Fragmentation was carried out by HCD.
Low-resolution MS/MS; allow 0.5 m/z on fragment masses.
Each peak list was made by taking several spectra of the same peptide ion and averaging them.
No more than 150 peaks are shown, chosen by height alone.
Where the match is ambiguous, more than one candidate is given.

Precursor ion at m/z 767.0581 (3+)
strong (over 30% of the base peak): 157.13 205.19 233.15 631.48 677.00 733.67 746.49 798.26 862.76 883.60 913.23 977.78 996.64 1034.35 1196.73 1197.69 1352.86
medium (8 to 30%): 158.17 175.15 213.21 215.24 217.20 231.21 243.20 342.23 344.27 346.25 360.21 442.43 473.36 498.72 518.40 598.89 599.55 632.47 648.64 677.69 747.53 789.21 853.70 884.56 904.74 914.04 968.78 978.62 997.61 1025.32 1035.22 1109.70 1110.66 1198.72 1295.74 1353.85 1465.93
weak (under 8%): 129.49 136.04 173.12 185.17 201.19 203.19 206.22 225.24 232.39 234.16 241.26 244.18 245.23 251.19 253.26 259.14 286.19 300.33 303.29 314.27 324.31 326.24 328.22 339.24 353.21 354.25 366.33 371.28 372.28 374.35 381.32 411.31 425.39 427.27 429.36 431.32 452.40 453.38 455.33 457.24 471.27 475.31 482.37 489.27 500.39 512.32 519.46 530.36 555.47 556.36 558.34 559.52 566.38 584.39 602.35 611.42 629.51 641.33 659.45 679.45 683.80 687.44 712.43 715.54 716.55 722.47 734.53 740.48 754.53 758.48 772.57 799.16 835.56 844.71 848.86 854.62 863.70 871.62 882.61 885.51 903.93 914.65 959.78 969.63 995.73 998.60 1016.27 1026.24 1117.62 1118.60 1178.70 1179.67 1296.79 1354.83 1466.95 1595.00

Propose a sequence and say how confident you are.
TMLETEELGVSILHDLSQQR 99%

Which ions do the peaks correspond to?
157.13 y1-H2O | 175.15 y1 | 205.19 a2 | 215.24 b2-H2O | 233.15 b2 | 303.29 y2 | 328.22 b3-H2O | 346.25 b3 | 431.32 y3 | 442.43 y7^2+ | 475.31 b4 | 500.39 y4-H2O | 518.40 y4 | 519.46 y4 iso1 | 558.34 b5-H2O | 598.89 y10^2+ | 631.48 y5 | 632.47 y5 iso1 | 648.64 y11^2+ | 677.00 y12^2+ | 687.44 b6-H2O | 733.67 y13^2+ | 746.49 y6 | 747.53 y6 iso1 | 789.21 y14-H2O^2+ | 798.26 y14^2+ | 853.70 y15-H2O^2+ | 862.76 y15^2+ | 883.60 y7 | 884.56 y7 iso1 | 913.23 y16^2+ | 968.78 y17-H2O^2+ | 977.78 y17^2+ | 996.64 y8 | 997.61 y8 iso1 | 1025.32 y18-H2O^2+ | 1034.35 y18^2+ | 1109.70 y9 | 1110.66 y9 iso1 | 1196.73 y10 | 1197.69 y10 iso1 | 1295.74 y11 | 1296.79 y11 iso1 | 1352.86 y12 | 1353.85 y12 iso1 | 1465.93 y13 | 1466.95 y13 iso1 | 1595.00 y14